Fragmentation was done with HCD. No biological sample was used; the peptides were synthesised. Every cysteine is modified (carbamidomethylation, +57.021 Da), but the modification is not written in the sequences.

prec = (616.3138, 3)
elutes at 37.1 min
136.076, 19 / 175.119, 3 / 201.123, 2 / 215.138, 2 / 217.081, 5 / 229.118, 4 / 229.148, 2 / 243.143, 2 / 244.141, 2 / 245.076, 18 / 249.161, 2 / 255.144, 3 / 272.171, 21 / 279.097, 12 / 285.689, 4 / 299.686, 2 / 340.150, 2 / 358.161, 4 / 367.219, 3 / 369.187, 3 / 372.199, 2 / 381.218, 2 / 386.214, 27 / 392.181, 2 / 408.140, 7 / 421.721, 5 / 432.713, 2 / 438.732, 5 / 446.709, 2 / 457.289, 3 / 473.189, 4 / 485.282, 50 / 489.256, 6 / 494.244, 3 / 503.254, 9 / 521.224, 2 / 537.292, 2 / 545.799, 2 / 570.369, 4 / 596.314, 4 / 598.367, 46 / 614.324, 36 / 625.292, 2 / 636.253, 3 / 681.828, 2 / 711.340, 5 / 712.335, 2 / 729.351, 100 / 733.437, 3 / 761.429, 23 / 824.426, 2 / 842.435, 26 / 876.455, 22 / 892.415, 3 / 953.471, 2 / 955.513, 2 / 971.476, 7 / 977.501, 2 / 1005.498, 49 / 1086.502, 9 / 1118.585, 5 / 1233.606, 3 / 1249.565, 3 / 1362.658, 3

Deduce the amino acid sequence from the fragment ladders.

The precursor m/z of 616.3138 at charge 3+ translates to a neutral mass of 1845.920 Da.

y ladder (C-terminus first), start = water + proton (19.018):
y1 175.119: +156.101 = R
y2 272.171: +97.052 = P
y3 386.214: +114.043 = N
y5 614.324: +228.110 = a mass that would fit D + L/I, or E + V, or M + P
y6 729.351: +115.027 = D
y7 842.435: +113.084 = L/I
y8 971.476: +129.041 = E
y9 1086.502: +115.026 = D
y10 1249.565: +163.063 = Y
Between the last y ion and the whole peptide (MH+): 597.36 = a stretch that the mass alone does not identify

b series, reading in from the N-terminus, initial value a proton (1.007):
b2 244.141: +243.134 = a mass that would fit D + K, or R + S
b3 372.199: +128.058 = Q
b4 485.282: +113.083 = L/I
b5 598.367: +113.085 = L/I
b6 761.429: +163.062 = Y
b7 876.455: +115.026 = D
b8 1005.498: +129.043 = E
b9 1118.585: +113.087 = L/I
b10 1233.606: +115.021 = D
b11 1362.658: +129.052 = E

The complement of y 386.214 lies 99.06 from b 1362.658: V

Reading, N- to C-terminus: [243.134]QLLYDELDEVNPR (unresolved stretches are given as masses). L = Leu or Ile.

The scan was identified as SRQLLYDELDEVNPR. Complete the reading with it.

SR accounts for the 243.134 gap (calc. 243.133).
Its calculated mass is 1845.922 Da, and the precursor gives 1845.920.

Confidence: high, 99%
Peaks accounted for: 136.076 (imm. Y), 175.119 (y1), 201.123 (int. LD-CO), 217.081 (int. DE-CO), 229.118 (int. LD), 243.143 (b4++), 244.141 (b2), 245.076 (int. DE), 255.144 (y2-NH3), 272.171 (y2), 279.097 (int. YD), 299.686 (b5++), 340.150 (int. DEL-H2O), 358.161 (int. DEL), 369.187 (y3-NH3), 372.199 (b3), 381.218 (b6++), 386.214 (y3), 392.181 (int. LYD), 408.140 (int. YDE), 421.721 (y7++), 438.732 (b7++), 457.289 (a4), 473.189 (int. DELD), 485.282 (b4), 494.244 (b8-H2O++), 503.254 (b8++), 521.224 (int. LYDE), 570.369 (a5), 596.314 (y5-H2O), 598.367 (b5), 614.324 (y5), 625.292 (y10++), 681.828 (b11++), 711.340 (y6-H2O), 729.351 (y6), 733.437 (a6), 761.429 (b6), 824.426 (y7-H2O), 842.435 (y7), 876.455 (b7), 953.471 (y8-H2O), 971.476 (y8), 977.501 (a8), 1005.498 (b8), 1086.502 (y9), 1118.585 (b9), 1233.606 (b10), 1249.565 (y10), 1362.658 (b11)